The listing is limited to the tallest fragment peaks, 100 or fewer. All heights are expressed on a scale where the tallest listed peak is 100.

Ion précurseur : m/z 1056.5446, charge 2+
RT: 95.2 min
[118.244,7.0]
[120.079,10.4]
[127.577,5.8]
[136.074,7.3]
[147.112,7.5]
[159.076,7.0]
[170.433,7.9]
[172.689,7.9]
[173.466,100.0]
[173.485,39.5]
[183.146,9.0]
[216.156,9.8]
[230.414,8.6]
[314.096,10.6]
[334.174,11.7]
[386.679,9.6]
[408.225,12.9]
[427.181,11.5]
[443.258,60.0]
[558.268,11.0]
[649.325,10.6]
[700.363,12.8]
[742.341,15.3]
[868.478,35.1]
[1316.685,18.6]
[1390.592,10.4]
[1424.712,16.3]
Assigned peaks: y1 147.112 | y4 443.258 | y8 868.478 | y12 1316.685 | b3 334.174 | b6 649.325 | imm. F 120.079 | imm. Y 136.074
Likeliest peptide: VAYAMLFGDYLPQSIPQAK
ID confidence: 90%
Formula: C99H150N22O27S; Share of listed intensity explained: 34%; Bond coverage: 6 of 18; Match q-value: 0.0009; Source protein: Sel-1-like protein (ROHU_020617, A0A498N1D0); Location: 433-451

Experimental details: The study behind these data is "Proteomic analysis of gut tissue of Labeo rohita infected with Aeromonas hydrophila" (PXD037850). Taxonomy: Labeo rohita. Enzyme used for proteolysis: trypsin. How were the spectra acquired? On Orbitrap Fusion, using HCD.